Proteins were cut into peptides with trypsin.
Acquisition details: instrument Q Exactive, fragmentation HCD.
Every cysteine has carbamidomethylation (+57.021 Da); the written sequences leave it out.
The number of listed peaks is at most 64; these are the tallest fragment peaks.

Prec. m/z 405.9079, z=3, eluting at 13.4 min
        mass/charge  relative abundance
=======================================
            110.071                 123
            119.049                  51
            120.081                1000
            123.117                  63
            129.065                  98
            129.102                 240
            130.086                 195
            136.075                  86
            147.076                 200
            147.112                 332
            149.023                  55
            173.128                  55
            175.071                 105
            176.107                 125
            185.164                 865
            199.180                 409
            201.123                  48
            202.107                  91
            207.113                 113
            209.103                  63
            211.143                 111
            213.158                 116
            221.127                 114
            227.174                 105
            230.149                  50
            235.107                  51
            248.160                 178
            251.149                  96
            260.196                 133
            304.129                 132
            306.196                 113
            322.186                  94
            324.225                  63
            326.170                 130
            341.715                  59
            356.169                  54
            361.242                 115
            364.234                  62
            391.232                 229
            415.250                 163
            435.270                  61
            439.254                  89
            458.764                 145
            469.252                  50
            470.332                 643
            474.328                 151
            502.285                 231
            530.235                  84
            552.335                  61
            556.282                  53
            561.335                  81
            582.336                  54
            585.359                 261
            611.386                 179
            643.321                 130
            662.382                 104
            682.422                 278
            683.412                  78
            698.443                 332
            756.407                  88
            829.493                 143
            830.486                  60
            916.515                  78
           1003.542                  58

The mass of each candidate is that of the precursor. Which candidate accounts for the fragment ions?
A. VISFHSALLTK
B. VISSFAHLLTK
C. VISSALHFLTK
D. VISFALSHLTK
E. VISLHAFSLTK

Answer: B
In terms of matched b and y ions, the counts are 9 for A, 15 for B, 10 for C, 8 for D and 8 for E.

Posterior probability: 99%
Ions assigned:
* 147.112 = y1
* 248.160 = y2
* 361.242 = y3
* 474.328 = y4
* 611.386 = y5
* 306.196 = y5++
* 682.422 = y6
* 341.715 = y6++
* 829.493 = y7
* 415.250 = y7++
* 916.515 = y8
* 458.764 = y8++
* 1003.542 = y9
* 502.285 = y9++
* 213.158 = b2
* 129.102 = y1-H2O
* 130.086 = y1-NH3
* 230.149 = y2-H2O
* 185.164 = a2
* 147.076 = int. SS-CO
* 173.128 = int. IS-CO
* 175.071 = int. SS
* 199.180 = int. LL-CO
* 201.123 = int. IS
* 207.113 = int. SF-CO
* 209.103 = int. AH
* 227.174 = int. LL
* 235.107 = int. SF
* 251.149 = int. HL
* 322.186 = int. AHL
* 356.169 = int. FAH
* 364.234 = int. HLL
* 435.270 = int. AHLL
* 469.252 = int. FAHL
* 110.071 = Imm-H
* 120.081 = Imm-F